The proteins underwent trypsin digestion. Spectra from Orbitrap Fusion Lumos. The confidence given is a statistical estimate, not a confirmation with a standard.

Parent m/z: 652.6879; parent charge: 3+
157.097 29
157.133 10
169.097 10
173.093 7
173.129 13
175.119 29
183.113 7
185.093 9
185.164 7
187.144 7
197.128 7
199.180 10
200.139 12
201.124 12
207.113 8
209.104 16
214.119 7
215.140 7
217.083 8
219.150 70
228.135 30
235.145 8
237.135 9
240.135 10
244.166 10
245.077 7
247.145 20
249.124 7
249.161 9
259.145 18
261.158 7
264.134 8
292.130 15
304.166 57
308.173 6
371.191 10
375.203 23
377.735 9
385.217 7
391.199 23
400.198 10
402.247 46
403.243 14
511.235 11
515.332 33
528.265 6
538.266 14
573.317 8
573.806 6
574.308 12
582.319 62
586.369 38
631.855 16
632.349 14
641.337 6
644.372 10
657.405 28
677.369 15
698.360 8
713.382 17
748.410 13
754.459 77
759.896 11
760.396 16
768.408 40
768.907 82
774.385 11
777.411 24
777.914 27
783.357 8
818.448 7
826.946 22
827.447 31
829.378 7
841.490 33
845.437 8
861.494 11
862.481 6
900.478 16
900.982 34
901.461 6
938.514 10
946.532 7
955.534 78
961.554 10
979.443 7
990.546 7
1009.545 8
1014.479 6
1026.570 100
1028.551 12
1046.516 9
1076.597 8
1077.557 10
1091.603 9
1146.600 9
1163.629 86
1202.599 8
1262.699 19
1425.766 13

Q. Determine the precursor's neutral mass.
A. Subtract 1.00728 from the m/z and multiply the result by 3: 1955.042 Da.

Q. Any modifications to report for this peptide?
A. No, none to report.

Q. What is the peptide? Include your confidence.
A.
* GVFVQYVHANSPAALGGLR, 99%

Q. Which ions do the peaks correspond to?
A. 157.097 is b2 | 169.097 is int. PA | 175.119 is y1 | 185.093 is int. SP | 200.139 is int. VQ-CO | 209.104 is int. HA | 219.150 is int. VF-CO | 228.135 is int. VQ | 237.135 is int. VH | 240.135 is int. PAA | 247.145 is int. VF | 264.134 is int. QY-CO | 292.130 is int. QY | 304.166 is b3 | 308.173 is int. VHA | 375.203 is int. FVQ | 377.735 is y8²⁺ | 391.199 is int. VQY | 400.198 is int. YVH | 402.247 is y4 | 515.332 is y5 | 538.266 is int. FVQY | 573.317 is y12-H2O²⁺ | 573.806 is y12-NH3²⁺ | 582.319 is y12²⁺ | 586.369 is y6 | 631.855 is y13²⁺ | 657.405 is y7 | 713.382 is y14²⁺ | 754.459 is y8 | 768.408 is y15-H2O²⁺ | 768.907 is b15-H2O²⁺ | 777.411 is y15²⁺ | 777.914 is b15²⁺ | 826.946 is y16²⁺ | 827.447 is y16²⁺ M+1 | 841.490 is y9 | 900.478 is y17²⁺ | 900.982 is y17²⁺ M+1 | 938.514 is y10-NH3 | 955.534 is y10 | 1009.545 is y11-NH3 | 1026.570 is y11 | 1146.600 is y12-NH3 | 1163.629 is y12 | 1202.599 is b11 | 1262.699 is y13 | 1425.766 is y14

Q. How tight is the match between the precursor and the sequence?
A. Calculation gives m/z 652.6865, hence an error of +2.1 ppm.

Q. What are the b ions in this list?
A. b2, b3, b11 and b15.

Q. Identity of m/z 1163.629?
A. Peak at m/z 1163.629, assigned y12: the last 12 residues (HANSPAALGGLR), charge 1+.